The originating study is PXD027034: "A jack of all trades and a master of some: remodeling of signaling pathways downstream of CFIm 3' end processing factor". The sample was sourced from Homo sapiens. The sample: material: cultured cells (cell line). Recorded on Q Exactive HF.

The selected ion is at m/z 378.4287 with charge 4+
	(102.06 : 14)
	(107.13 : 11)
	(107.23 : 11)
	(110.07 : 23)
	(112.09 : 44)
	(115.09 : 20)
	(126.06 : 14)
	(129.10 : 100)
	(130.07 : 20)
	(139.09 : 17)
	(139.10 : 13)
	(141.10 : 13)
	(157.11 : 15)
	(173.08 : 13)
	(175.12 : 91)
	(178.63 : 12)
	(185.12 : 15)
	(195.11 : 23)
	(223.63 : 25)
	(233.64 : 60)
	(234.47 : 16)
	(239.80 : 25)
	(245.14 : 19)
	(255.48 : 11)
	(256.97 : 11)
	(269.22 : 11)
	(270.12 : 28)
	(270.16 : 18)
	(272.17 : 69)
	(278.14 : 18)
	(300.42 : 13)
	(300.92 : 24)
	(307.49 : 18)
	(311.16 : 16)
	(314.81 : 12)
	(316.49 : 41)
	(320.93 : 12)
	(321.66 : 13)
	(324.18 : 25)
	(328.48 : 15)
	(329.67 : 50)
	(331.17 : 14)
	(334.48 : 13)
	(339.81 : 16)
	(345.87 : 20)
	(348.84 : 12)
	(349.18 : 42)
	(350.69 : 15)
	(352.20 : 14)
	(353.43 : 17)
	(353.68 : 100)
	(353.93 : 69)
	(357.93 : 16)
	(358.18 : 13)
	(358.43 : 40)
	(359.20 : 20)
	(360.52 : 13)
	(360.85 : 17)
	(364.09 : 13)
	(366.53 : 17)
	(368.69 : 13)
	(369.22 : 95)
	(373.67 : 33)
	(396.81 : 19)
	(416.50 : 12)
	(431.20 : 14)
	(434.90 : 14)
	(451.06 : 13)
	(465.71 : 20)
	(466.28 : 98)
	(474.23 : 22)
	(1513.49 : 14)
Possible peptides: no confident match